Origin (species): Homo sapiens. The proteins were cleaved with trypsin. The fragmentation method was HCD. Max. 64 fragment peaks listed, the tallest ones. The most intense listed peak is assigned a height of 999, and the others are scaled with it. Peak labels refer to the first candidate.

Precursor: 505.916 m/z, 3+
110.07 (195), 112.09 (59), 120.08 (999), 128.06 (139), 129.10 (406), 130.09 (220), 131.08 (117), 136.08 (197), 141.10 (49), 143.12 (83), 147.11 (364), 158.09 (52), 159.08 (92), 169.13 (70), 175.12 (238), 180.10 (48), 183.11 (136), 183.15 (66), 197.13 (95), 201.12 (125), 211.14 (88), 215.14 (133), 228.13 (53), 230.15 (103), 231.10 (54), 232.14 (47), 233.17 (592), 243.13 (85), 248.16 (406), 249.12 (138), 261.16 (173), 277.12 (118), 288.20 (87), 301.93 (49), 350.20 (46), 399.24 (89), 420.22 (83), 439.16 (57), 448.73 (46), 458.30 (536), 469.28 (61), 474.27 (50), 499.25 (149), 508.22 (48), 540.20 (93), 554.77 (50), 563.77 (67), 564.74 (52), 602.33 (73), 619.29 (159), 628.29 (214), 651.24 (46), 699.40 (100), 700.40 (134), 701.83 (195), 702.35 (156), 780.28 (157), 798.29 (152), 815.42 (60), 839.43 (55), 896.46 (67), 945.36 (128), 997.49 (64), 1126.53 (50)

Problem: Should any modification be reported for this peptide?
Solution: No, there is none to report.

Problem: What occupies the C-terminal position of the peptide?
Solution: K (lysine).

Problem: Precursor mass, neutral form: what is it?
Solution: 1514.726 Da, from (m/z − 1.00728) × 3.

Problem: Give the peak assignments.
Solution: 147.11 y1; 248.16 y2; 458.30 y4; 839.43 y7; 420.22 y7^2+; 896.46 y8; 448.73 y8^2+; 997.49 y9; 499.25 y9^2+; 1126.53 y10; 563.77 y10^2+; 628.29 y11^2+; 701.83 y12^2+; 261.16 b2; 129.10 y1-18; 130.09 y1-17; 230.15 y2-18; 554.77 y10-18^2+; 619.29 y11-18^2+; 233.17 a2; 131.08 int TG-28; 159.08 int TG; 183.15 int PI-28; 197.13 int IT-18; 211.14 int PI; 215.14 int IT; 231.10 int ET; 249.12 int FE-28; 277.12 int FE; 439.16 int GHED; 110.07 Imm-H; 120.08 Imm-F

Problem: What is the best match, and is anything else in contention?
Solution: LFEETGHEDPITK
Confidence: high

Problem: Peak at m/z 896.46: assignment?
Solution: The m/z 896.46 peak is y8, meaning the last 8 residues (GHEDPITK), charge 1+.

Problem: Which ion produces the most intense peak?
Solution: mz=120.08; ion=Imm-F; description=the immonium ion of phenylalanine

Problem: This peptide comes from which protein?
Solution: Prolyl endopeptidase-like (PREPL, Q4J6C6), residues 427 to 439.